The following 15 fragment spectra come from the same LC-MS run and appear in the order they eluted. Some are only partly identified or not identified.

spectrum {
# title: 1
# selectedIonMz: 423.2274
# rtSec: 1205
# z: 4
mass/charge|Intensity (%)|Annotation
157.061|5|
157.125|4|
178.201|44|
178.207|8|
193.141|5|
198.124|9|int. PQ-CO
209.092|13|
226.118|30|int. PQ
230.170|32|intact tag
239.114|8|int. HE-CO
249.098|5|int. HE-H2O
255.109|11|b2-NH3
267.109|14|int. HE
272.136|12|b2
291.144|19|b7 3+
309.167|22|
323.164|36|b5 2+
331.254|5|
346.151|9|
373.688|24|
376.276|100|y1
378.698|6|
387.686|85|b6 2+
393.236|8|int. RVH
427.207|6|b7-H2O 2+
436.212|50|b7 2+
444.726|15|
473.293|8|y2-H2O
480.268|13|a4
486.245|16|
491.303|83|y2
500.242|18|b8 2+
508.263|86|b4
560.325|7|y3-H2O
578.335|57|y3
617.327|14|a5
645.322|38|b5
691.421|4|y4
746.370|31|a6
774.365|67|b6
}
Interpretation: DRVHHEPQLSDK[TMT6plex] - 0.99
Molecular formula: C69[13C]4H117N22[15N]O23
Precursor error: +0.5 ppm
Cleavages seen: 9 of 11
Precursor neutral mass: 1688.880 Da
Stretches of unproven order: D1-R2, V3-H4

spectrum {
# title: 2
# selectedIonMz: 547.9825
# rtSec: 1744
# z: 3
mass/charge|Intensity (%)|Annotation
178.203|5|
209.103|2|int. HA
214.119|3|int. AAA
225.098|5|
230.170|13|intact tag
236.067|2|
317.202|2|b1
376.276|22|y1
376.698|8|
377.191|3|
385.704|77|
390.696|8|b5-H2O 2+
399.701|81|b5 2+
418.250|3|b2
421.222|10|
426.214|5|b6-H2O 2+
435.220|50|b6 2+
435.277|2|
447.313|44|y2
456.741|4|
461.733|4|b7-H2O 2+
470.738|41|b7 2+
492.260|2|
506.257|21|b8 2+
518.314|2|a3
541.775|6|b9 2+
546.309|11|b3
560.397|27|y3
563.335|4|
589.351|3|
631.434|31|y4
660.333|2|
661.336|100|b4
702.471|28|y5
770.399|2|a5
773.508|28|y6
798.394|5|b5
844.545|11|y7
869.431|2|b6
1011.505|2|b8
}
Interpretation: [TMT6plex]-STQDHAAAAIAK[TMT6plex] - 0.99
Molecular formula: C65[13C]8H122N18[15N]2O22
Precursor error: +0.3 ppm
Cleavages seen: 11 of 11
Precursor neutral mass: 1640.926 Da
Stretches of unproven order: none

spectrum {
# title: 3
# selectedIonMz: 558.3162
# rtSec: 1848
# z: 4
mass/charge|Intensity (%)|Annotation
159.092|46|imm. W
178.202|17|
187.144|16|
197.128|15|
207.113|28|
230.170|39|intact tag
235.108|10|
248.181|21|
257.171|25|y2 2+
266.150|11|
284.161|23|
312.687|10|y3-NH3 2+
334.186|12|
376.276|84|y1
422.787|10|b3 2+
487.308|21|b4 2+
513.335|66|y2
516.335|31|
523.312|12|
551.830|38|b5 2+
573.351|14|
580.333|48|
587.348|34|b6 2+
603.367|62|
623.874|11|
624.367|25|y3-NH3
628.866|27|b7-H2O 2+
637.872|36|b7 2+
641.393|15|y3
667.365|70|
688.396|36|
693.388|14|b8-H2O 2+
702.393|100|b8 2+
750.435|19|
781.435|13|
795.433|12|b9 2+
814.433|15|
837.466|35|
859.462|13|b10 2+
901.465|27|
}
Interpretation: [TMT6plex]-KK[TMT6plex]EEEATEWQHK[TMT6plex] - 0.90; or K[TMT6plex]K[TMT6plex]EEEATEWQHK[TMT6plex] - 0.10
Molecular formula: C91[13C]12H163N22[15N]3O29
Precursor error: -0.2 ppm
Cleavages seen: 9 of 11
Precursor neutral mass: 2229.236 Da
Stretches of unproven order: K1-E3

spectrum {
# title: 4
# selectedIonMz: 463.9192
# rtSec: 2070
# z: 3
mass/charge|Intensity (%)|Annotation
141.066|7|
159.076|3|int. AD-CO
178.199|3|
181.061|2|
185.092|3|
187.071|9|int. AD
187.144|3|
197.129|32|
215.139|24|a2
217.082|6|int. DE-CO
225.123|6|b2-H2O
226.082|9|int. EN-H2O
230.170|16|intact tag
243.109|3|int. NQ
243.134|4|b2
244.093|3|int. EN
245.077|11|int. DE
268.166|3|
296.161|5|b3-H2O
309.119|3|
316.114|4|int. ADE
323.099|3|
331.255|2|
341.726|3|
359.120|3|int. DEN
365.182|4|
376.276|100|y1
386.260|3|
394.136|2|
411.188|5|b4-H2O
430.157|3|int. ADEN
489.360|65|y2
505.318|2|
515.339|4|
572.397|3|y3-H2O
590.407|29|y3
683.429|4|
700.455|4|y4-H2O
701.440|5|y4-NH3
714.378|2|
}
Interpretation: ELADENQTLK[TMT6plex] - 0.85; or something else - 0.15
Molecular formula: C56[13C]4H101N14[15N]O22
Precursor error: +0.5 ppm
Cleavages seen: 4 of 9
Precursor neutral mass: 1388.736 Da
Stretches of unproven order: E1-L2, A3-Q7

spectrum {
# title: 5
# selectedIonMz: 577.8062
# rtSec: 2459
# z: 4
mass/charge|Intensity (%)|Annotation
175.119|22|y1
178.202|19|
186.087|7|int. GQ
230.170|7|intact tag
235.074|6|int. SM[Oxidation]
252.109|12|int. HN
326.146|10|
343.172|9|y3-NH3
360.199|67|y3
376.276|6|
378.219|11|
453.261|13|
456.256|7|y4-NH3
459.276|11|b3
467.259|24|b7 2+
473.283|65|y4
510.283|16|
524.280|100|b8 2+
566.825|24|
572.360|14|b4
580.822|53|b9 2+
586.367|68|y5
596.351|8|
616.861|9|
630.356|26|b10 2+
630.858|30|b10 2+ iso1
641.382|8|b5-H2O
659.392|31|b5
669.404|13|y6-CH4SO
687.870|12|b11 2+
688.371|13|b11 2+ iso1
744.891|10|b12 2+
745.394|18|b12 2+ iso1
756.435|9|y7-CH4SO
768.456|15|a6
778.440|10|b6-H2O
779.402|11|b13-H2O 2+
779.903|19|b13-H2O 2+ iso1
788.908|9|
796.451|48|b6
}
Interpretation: [TMT6plex]-GATLSHHNIVN[Deamidated]NSM[Oxidation]LIGQR - 0.85; or [TMT6plex]-GATLSHHNIVNN[Deamidated]SM[Oxidation]LIGQR - 0.15
Molecular formula: C94[13C]4H163N30[15N]O31S
Precursor error: +0.0 ppm
Cleavages seen: 14 of 18
Precursor neutral mass: 2307.196 Da
Stretches of unproven order: G1-T3, S13-M14, G17-Q18

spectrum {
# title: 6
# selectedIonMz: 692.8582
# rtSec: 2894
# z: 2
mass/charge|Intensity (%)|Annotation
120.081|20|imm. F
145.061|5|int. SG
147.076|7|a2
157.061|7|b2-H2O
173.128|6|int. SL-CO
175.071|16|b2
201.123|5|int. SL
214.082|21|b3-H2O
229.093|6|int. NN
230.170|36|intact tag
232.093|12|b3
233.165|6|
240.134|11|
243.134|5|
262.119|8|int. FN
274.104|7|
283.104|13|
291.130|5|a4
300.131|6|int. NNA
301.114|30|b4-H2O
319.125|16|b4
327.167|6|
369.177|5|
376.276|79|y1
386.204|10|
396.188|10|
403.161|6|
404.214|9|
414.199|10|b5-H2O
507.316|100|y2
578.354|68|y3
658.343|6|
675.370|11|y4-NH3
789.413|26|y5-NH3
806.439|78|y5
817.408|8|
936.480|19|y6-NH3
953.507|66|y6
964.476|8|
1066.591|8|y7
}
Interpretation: SSGSLFNNAMK[TMT6plex] - 0.99
Molecular formula: C56[13C]4H98N15[15N]O19S
Precursor error: -0.1 ppm
Cleavages seen: 8 of 10
Precursor neutral mass: 1383.702 Da
Stretches of unproven order: none

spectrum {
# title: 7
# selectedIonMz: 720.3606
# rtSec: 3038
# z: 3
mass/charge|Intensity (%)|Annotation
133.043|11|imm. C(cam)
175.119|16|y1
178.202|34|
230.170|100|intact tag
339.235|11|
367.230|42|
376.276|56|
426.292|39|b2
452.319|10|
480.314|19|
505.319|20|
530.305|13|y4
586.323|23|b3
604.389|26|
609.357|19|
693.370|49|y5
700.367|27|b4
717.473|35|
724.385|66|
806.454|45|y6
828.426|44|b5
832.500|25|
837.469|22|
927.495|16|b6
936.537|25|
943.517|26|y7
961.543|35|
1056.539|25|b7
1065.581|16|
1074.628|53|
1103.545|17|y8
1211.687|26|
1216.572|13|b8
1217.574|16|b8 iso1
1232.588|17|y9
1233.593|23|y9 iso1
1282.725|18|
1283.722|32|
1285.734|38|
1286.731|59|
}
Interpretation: [TMT6plex]-PVC[Carbamidomethyl]NQVEC[Carbamidomethyl]HLYLNQR - 0.99
Molecular formula: C89[13C]4H148N27[15N]O27S2
Precursor error: -0.7 ppm
Cleavages seen: 11 of 14
Precursor neutral mass: 2158.060 Da
Stretches of unproven order: P1-V2, L12-Q14

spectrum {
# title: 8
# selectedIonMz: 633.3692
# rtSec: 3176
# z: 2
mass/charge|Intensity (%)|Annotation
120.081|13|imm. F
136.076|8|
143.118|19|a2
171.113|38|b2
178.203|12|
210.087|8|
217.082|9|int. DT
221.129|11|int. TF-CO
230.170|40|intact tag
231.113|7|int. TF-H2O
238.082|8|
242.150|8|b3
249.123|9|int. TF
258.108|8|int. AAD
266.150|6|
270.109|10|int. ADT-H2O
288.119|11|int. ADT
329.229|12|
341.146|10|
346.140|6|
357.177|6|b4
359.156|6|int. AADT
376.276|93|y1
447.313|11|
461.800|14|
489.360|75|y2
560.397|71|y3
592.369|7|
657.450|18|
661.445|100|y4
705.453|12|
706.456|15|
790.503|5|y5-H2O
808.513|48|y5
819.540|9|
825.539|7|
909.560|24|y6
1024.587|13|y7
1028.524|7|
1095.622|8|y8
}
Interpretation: VAADTFTALK[TMT6plex] - 0.99
Molecular formula: C55[13C]4H97N12[15N]O17
Precursor error: +0.7 ppm
Cleavages seen: 8 of 9
Precursor neutral mass: 1264.724 Da
Stretches of unproven order: V1-A2

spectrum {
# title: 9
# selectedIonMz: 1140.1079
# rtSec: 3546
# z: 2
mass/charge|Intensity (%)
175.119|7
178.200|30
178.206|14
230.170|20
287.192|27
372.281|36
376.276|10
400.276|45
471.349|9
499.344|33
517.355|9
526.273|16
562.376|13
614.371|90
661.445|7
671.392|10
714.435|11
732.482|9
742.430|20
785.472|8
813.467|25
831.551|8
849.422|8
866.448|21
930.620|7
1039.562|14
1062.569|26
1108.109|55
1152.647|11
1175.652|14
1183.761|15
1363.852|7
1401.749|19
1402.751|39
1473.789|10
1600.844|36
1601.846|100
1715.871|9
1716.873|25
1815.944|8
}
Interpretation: no reliable match
Precursor neutral mass: 2278.201 Da

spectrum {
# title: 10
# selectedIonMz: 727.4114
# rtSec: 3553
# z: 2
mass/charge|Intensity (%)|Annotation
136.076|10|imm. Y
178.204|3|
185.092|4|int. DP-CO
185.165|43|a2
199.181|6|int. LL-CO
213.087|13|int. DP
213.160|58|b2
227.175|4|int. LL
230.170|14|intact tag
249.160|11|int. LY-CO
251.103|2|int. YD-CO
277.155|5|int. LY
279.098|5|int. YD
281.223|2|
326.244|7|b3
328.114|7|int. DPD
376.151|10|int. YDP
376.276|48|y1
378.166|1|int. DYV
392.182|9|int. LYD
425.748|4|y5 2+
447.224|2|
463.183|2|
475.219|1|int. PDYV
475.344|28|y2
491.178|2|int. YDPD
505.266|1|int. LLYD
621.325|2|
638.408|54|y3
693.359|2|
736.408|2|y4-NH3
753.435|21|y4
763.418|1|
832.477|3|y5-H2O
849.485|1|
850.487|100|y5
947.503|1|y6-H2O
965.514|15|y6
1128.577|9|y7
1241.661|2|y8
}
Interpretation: VLLYDPDYVK[TMT6plex] - 0.99
Molecular formula: C67[13C]4H109N12[15N]O19
Precursor error: +1.0 ppm
Cleavages seen: 8 of 9
Precursor neutral mass: 1452.808 Da
Stretches of unproven order: V1-L2

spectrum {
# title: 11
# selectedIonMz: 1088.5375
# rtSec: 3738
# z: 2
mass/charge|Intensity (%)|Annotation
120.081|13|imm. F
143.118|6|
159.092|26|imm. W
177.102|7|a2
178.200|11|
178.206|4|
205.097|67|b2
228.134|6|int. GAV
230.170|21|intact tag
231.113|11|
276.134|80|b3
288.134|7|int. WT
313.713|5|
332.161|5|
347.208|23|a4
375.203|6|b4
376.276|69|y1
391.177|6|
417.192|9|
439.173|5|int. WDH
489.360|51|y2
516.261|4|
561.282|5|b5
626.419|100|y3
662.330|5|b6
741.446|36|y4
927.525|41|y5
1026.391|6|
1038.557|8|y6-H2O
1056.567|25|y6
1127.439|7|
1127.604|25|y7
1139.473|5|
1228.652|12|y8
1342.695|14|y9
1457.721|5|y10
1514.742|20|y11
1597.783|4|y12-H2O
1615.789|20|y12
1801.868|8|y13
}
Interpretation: FGAVWTGDNTAEWDHLK[TMT6plex] - 0.99
Molecular formula: C97[13C]4H143N24[15N]O29
Precursor error: +0.8 ppm
Cleavages seen: 15 of 16
Precursor neutral mass: 2175.060 Da
Stretches of unproven order: F1-G2

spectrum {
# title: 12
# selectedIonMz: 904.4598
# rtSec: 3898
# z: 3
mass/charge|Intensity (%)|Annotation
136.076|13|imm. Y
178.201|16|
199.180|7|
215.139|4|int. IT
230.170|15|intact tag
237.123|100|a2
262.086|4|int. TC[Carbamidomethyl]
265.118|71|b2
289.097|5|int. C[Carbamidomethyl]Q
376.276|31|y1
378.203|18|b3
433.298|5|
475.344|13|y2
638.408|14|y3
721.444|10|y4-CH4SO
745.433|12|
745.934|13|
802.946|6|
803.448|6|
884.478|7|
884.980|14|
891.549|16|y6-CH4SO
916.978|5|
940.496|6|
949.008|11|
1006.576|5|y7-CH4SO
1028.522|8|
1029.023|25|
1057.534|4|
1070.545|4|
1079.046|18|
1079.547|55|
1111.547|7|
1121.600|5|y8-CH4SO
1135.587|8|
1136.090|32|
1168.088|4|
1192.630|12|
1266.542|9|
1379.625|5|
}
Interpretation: TYIITC[Carbamidomethyl]QYDVLRDDGLM[Oxidation]YVK[TMT6plex] - 0.85; or something else - 0.15
Molecular formula: C118[13C]4H192N27[15N]O37S2
Precursor error: +1.0 ppm
Cleavages seen: 5 of 19
Precursor neutral mass: 2710.358 Da
Stretches of unproven order: T1-Y2, I4-M17

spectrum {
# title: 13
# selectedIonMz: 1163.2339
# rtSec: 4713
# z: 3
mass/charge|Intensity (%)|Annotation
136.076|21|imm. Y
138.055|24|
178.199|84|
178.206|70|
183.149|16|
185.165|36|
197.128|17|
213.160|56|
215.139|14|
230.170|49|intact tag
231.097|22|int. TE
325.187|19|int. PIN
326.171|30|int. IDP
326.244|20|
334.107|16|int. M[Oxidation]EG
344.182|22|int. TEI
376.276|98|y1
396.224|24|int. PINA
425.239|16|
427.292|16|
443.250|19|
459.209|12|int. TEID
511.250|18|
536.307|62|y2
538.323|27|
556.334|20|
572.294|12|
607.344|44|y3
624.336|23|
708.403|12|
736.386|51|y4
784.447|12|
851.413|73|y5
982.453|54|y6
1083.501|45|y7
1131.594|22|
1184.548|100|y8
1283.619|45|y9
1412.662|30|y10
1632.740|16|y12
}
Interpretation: [TMT6plex]-ITEIDPINALQAAM[Oxidation]EGYEVTTMDEAC[Carbamidomethyl]K[TMT6plex] - 0.85; or something else - 0.15
Molecular formula: C143[13C]8H245N33[15N]2O52S3
Precursor error: -5.0 ppm
Cleavages seen: 11 of 26
Precursor neutral mass: 3486.680 Da
Stretches of unproven order: I1-E15, G16-Y17

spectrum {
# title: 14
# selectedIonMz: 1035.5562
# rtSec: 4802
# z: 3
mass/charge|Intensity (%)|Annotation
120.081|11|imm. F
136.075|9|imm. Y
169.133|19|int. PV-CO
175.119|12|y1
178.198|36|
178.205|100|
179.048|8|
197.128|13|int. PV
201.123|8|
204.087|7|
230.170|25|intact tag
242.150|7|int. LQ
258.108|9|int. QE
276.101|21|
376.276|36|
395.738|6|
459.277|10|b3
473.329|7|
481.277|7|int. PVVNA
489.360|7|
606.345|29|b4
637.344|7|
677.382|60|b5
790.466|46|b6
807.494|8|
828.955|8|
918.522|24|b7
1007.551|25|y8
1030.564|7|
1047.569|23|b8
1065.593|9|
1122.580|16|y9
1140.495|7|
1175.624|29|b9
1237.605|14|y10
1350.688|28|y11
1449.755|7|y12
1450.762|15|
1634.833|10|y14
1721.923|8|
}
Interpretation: [TMT6plex]-ASAFALQEQPVVNAVIDDATK[Acetyl]EVVYR - 0.75; or something else - 0.25
Precursor neutral mass: 3103.647 Da

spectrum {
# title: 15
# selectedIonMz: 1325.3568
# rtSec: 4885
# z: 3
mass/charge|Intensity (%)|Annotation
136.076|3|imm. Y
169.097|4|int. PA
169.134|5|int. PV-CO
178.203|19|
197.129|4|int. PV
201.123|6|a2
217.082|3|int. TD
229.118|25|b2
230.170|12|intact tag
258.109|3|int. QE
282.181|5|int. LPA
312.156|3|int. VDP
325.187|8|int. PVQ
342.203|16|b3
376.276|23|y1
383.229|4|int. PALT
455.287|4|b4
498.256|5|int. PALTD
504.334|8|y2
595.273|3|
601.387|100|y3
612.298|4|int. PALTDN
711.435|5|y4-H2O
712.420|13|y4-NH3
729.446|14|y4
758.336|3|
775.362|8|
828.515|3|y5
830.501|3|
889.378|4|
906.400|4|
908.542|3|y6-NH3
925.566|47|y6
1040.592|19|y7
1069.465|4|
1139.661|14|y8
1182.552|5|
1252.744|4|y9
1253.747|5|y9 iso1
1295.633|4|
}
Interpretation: VELLPALTDNYMYLIIDEDTQEAAIVDPVQPQK[TMT6plex] - 0.90
Molecular formula: C176[13C]4H286N39[15N]O58S
Precursor error: +0.0 ppm
Cleavages seen: 12 of 32
Precursor neutral mass: 3973.049 Da
Stretches of unproven order: V1-E2, P5-A24

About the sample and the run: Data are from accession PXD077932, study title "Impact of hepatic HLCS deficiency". Sample from Mus musculus. Study of how liver-specific loss of the biotin ligase Hlcs, which removes all biotin-dependent carboxylation, changes the liver proteome. Livers of 24 h fasted Hlcs floxed mice injected with eGFP (control) or iCre virus were pooled in one TMT 10-plex set and fractionated into 24 fractions. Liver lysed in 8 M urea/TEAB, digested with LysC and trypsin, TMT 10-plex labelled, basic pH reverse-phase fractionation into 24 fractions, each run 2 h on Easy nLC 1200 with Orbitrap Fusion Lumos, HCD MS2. Experimental condition: run type: fraction series; material: liver; genotype: Hlcs floxed; time: 24 h fasted; tmt mix: eGFP-injected control and iCre-injected Hlcs liver knockout; fraction: 13. Proteins were cut into peptides with trypsin. Measured on Orbitrap Fusion Lumos (HCD).